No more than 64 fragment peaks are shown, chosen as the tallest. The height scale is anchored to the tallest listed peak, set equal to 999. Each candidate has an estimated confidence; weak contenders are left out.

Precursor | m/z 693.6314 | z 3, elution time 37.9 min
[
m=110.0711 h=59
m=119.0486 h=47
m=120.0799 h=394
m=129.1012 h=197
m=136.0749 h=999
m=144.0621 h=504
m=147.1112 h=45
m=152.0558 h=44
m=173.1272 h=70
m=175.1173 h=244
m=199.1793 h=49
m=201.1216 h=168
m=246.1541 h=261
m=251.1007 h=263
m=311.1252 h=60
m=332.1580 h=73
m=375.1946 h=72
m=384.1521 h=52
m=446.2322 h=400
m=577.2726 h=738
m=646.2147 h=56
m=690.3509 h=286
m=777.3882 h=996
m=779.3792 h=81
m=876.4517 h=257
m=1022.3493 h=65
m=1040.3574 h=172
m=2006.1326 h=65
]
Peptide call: DYGYM(ox)SSGYYVSLMAEAR - 0.99
Elemental formula: C91H131N21O31S2
Explained intensity: 76%
Protein: Ribosomal protein S6 modification protein-related protein (VC_2333, Q9KPN3)
Position in protein: 49-66
Protein's organism: Vibrio cholerae
Order taken from the database: D1-M5, S6-Y9
Explained peaks: y1 +R 175.1173, y2 +A 246.1541, y3 +E 375.1946, y4 +A 446.2322, y5 +M 577.2726, y6 +L 690.3509, y7 +S 777.3882, y8 +V 876.4517, b5 646.2147, b9 1040.3574, b9-H2O 1022.3493, a2 251.1007, internal SL-CO 173.1272, internal SL 201.1216, internal YGY 384.1521, imm Y 136.0749

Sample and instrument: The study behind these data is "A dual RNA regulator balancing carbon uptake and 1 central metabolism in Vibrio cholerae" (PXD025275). The sample was sourced from Vibrio cholerae O1 biovar El Tor str. N16961. Co-immunoprecipitation proteomics to identify proteins binding the small protein VcdP in Vibrio cholerae. Wild-type cells carrying an empty vector control or a SPA-tagged VcdP over-expression plasmid were pulled down with anti-FLAG antibody, in three replicates each. Sample conditions: material: cell lysate immunoprecipitate; genotype: wild type with empty vector control; treatment: anti-FLAG pull-down; medium: LB; time: mid-log phase. The proteins underwent trypsin digestion. How were the spectra acquired? On Q Exactive Plus, using HCD.